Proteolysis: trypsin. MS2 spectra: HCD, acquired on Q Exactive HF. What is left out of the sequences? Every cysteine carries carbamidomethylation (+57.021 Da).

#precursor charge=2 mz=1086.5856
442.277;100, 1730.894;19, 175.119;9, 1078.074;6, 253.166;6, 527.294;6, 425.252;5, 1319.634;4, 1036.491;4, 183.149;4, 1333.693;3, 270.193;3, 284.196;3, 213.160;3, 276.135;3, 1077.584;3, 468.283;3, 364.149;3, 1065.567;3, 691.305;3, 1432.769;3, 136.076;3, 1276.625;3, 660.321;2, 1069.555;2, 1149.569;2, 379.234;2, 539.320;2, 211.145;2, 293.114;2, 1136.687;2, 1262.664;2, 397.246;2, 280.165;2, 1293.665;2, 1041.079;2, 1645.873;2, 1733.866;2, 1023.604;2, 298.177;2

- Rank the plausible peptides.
  LRQENVVALLGYCVDGPLR [0.99]

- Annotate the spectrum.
  * 136.08 = imm Y
* 175.12 = y1
* 183.15 = internal PL-CO
* 211.15 = internal PL
* 253.17 = b2-NH3
* 270.19 = b2
* 284.20 = internal VAL
* 425.25 = y4-NH3
* 442.28 = y4
* 527.29 = b4
* 1023.60 = b9
* 1036.49 = y9
* 1077.58 = parent-H2O 2+
* 1078.07 = parent-NH3 2+
* 1136.69 = b10
* 1149.57 = y10
* 1262.66 = y11
* 1333.69 = y12
* 1432.77 = y13
* 1645.87 = y15
* 1730.89 = b15

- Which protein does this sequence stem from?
  Receptor-like cytoplasmic kinase 1 (CARK1, Q9LUT0), residues 119 to 137 (other genes whose proteins hold it: 1).